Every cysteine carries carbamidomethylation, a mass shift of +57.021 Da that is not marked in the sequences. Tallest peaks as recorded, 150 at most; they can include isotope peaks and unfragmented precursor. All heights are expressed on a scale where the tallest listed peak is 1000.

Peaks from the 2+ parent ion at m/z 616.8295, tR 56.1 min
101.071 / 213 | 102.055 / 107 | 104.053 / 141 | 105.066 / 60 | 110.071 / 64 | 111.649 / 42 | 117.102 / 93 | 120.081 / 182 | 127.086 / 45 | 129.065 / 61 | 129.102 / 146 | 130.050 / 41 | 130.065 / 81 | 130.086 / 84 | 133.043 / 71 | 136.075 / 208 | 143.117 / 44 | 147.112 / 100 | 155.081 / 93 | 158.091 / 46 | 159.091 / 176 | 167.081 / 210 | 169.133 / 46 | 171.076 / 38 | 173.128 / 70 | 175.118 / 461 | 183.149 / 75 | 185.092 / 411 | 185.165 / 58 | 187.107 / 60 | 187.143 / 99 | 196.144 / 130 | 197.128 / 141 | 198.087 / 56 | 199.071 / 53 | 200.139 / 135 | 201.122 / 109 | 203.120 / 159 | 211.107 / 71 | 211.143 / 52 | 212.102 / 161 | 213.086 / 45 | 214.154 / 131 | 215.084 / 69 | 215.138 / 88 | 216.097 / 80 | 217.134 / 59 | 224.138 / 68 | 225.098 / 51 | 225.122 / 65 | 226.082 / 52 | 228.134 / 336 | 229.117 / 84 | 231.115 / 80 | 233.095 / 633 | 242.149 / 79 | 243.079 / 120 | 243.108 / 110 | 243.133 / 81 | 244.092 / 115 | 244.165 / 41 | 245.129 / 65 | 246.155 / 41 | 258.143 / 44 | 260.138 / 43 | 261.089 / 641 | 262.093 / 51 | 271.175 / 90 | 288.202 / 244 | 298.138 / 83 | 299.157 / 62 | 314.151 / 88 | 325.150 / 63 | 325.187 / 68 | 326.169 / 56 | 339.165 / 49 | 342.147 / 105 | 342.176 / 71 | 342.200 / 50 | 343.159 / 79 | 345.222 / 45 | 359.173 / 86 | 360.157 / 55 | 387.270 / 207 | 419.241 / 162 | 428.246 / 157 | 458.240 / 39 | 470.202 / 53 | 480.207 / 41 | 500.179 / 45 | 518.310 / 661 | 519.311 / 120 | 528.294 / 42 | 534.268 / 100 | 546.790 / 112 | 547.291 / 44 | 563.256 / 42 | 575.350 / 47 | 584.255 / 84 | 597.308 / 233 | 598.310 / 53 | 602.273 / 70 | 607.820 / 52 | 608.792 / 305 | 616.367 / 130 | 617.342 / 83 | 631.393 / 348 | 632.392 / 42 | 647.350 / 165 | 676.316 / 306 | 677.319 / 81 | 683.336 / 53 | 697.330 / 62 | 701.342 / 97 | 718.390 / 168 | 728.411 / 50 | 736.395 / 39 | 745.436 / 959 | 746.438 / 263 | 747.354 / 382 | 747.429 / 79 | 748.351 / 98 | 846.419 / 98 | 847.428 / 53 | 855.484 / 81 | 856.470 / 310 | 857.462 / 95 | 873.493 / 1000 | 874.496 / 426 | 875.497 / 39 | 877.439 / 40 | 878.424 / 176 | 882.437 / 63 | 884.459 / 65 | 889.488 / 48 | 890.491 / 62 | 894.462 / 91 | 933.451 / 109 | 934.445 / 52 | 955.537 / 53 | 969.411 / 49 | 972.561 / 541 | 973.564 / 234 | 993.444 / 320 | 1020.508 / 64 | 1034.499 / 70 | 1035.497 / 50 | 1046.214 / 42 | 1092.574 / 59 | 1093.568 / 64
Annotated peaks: 175.118: y1, 288.202: y2, 387.270: y3, 518.310: y4, 631.393: y5, 745.436: y6, 873.493: y7, 972.561: y8, 261.089: b2, 360.157: b3, 158.091: y1-NH3, 271.175: y2-NH3, 728.411: y6-NH3, 856.470: y7-NH3, 955.537: y8-NH3, 243.079: b2-H2O, 342.147: b3-H2O, 470.202: b4-H2O, 697.330: b6-H2O, 102.055: a1, 233.095: a2, 607.820: prec-H2O(2+), 200.139: internal VQ-CO, 203.120: internal MV-CO, 217.134: internal IM-CO, 228.134: internal VQ, 231.115: internal MV, 243.108: internal QN, 245.129: internal IM, 342.176: internal VQN, 359.173: internal MVQ, 458.240: internal NIMV, 101.071: Q immonium, 104.053: M immonium, 262.093: b2 isotope, 519.311: y4 isotope, 632.392: y5 isotope, 746.438: y6 isotope, 874.496: y7 isotope, 875.497: y7 2nd isotope, 973.564: y8 isotope
Candidate: EMVQNIMVLR 0.99
Modified residues: none
Molecular formula: C52H93N15O15S2
Explained intensity: 48%
Backbone bonds with an ion: 8 of 9
Protein: Glucose-6-phosphate 1-dehydrogenase (LOC116289479, A0A6P8HAY2)
Protein positions: 223-232
Measured neutral mass: 1231.644 Da
Residues the ladder does not order: E1-M2
Probable co-eluting peptide: QLDCALDLMR [z=2] - 242.149: b2, 419.241: y3, 534.268: y4, 647.350: y5, 718.390: y6, 878.424: y7, 993.444: y8

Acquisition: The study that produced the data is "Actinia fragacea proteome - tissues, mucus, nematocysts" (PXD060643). The sample material stems from Actinia fragacea. Conditions of this sample: material: nematocysts; extract: SDT buffer protein extract, trypsin digest. Proteins were proteolysed with trypsin. The experiment used Q Exactive HF as its mass spectrometer.